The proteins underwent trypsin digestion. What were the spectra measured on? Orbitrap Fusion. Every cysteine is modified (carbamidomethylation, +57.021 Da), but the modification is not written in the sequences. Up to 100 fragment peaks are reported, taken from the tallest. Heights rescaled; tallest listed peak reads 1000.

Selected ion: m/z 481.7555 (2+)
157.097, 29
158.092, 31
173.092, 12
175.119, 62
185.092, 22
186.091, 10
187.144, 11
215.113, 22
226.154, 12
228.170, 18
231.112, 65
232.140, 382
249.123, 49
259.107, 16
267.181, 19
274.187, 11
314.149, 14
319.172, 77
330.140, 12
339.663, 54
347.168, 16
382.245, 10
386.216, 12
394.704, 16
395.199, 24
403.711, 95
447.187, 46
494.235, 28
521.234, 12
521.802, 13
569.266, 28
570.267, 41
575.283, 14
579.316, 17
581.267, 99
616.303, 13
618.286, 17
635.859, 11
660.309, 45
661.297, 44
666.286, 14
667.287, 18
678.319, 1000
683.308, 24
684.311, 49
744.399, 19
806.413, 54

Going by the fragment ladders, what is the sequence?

Given a precursor m/z of 481.7555 and a charge of 2+, the neutral mass equals 961.496 Da.

The y-ion series, read from the C-terminus, with a start of 19.018 (water plus a proton):
y1 175.119: +156.101 = R
y2 232.140: +57.021 = G
y3 347.168: +115.028 = D
y4 494.235: +147.067 = F
y5 581.267: +87.032 = S
y6 678.319: +97.052 = P
y7 806.413: +128.094 = K
The last y ion falls 156.09 short of MH+, which corresponds to a gap that may be R, or G + V (this step gives no order)

b ions in order from the N-terminus, measured from a proton (1.007):
b 157.097: +156.090 = a gap that may be R, or G + V (this step gives no order)
b 382.245: +225.148 = a gap that may be K + P (this step gives no order)

Combined: (156.090 Da)KPSFDGR. These steps give only the mass of each gap.

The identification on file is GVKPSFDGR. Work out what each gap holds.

156.090: GV, 156.090 by calculation
Calculated mass 961.498 Da; observed 961.496 Da.

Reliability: 99%
Marked peaks: 678.319 [y6] | 232.140 [y2] | 581.267 [y5] | 403.711 [y7++] | 175.119 [y1] | 806.413 [y7] | 339.663 [y6++] | 447.187 [internal-PSFD] | 660.309 [y6-H2O] | 661.297 [y6-NH3] | 158.092 [y1-NH3] | 157.097 [b2] | 494.235 [y4] | 395.199 [y7-NH3++] | 215.113 [y2-NH3] | 185.092 [internal-PS] | 267.181 [b3-H2O] | 228.170 [internal-VK] | 394.704 [b8++] | 347.168 [y3] | 330.140 [y3-NH3] | 226.154 [internal-KP] | 382.245 [b4]